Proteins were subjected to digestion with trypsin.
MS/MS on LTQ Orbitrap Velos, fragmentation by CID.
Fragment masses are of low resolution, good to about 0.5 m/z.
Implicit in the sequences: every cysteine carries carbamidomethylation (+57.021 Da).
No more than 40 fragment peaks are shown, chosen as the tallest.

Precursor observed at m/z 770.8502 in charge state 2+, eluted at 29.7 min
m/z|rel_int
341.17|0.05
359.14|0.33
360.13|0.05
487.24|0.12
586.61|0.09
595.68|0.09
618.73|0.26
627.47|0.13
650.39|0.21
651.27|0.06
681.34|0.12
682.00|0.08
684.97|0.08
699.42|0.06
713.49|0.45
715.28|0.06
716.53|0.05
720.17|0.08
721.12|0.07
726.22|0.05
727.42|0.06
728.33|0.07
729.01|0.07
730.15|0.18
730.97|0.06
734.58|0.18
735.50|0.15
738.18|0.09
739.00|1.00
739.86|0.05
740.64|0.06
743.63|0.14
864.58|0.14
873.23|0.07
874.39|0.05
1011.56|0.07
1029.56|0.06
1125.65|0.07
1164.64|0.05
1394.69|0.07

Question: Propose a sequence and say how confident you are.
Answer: {"DGDQNM[Oxidation]TIYKPDK": "99%"}

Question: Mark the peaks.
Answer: 341.17 y(3)-H2O | 359.14 y(3) | 360.13 y(3) isotope | 487.24 y(4) | 627.47 y(10)++ | 650.39 y(5) | 651.27 y(5) isotope | 684.97 y(11)++ | 713.49 y(12)++ | 864.58 y(7) | 1011.56 y(8) | 1125.65 y(9) | 1164.64 b(10)-H2O | 1394.69 b(12)